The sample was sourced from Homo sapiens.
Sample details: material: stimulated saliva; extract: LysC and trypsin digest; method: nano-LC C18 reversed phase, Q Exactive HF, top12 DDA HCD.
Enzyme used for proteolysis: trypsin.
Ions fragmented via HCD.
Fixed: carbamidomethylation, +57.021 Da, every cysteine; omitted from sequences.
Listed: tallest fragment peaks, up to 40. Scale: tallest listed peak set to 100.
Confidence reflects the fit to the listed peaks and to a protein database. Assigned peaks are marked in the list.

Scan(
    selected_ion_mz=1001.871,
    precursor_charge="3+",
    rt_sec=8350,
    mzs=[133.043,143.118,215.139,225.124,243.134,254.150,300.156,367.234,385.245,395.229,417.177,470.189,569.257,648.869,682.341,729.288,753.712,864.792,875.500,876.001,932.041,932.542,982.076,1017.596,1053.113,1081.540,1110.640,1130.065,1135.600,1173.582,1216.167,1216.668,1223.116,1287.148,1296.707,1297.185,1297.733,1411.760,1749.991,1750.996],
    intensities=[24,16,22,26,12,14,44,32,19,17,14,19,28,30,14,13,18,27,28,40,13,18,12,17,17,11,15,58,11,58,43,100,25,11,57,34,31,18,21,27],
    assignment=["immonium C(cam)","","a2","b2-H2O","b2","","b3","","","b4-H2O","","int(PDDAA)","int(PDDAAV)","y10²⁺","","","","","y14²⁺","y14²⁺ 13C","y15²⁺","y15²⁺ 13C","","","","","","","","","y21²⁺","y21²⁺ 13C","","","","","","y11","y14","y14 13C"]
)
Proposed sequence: ELGICPDDAAVIPIKN(deam)NRFYTIEILK (prob. 0.65); alternatively ELGICPDDAAVIPIKNN(deam)RFYTIEILK (prob. 0.25)
Too few site-determining ions to place the modification firmly.
Source protein: Prolactin-inducible protein (PIP, P12273)
Location: 119-144
Species: Homo sapiens
Neutral mass: 3002.591 Da